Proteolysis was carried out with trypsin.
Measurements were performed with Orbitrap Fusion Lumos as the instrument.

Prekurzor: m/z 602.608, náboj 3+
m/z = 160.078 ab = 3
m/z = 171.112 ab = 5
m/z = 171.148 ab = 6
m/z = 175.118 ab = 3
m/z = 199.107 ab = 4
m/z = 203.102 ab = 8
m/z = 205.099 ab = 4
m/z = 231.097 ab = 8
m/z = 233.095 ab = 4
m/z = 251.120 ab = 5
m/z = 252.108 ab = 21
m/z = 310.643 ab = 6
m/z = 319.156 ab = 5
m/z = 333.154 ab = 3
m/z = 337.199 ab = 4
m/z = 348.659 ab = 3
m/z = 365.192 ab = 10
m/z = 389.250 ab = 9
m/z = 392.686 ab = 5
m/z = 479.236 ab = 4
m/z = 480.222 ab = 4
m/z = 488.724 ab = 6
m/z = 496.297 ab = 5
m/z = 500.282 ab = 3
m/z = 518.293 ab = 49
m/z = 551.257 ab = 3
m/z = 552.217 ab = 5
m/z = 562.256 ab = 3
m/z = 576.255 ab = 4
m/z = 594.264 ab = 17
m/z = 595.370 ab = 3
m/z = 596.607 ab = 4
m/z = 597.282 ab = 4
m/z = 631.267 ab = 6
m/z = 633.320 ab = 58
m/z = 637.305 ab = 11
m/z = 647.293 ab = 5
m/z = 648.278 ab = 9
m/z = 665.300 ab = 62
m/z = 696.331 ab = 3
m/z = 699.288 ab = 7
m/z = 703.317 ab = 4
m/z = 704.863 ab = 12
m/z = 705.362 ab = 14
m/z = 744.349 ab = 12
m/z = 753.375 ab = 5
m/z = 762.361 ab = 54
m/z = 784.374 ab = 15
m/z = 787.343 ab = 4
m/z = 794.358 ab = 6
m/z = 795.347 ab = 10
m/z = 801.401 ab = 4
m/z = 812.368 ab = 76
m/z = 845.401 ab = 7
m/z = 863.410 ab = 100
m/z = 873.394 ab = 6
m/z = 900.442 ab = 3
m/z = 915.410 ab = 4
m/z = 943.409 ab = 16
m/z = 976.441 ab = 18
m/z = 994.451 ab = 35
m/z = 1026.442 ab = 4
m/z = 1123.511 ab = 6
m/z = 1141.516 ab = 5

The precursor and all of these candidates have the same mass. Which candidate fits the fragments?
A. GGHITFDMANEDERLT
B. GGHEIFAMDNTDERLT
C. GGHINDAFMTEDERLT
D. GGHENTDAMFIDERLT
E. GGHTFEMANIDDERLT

It's C: GGHINDAFMTEDERLT. In terms of matched b and y ions, the counts are 7 for A, 5 for B, 16 for C, 5 for D and 5 for E.

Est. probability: 0.99
Ion assignments: 203.102 -> TE-CO internal, 205.099 -> MT-CO internal, 231.097 -> TE internal, 233.095 -> MT internal, 252.108 -> b3+, 333.154 -> b7++, 337.199 -> a4+, 365.192 -> b4+, 389.250 -> y3+, 479.236 -> b5+, 480.222 -> HIND internal, 488.724 -> y8-H2O++, 500.282 -> y4-H2O+, 518.293 -> y4+, 562.256 -> y9-H2O++, 576.255 -> b6-H2O+, 594.264 -> b6+, 596.607 -> precursor-H2O+++, 633.320 -> y5+, 637.305 -> a7+, 647.293 -> b7-H2O+, 648.278 -> b7-NH3+, 665.300 -> b7+, 744.349 -> y6-H2O+, 762.361 -> y6+, 784.374 -> a8+, 787.343 -> b14++, 794.358 -> b8-H2O+, 795.347 -> b8-NH3+, 812.368 -> b8+, 845.401 -> y7-H2O+, 863.410 -> y7+, 915.410 -> a9+, 943.409 -> b9+, 976.441 -> y8-H2O+, 994.451 -> y8+, 1026.442 -> b10-H2O+, 1123.511 -> y9-H2O+, 1141.516 -> y9+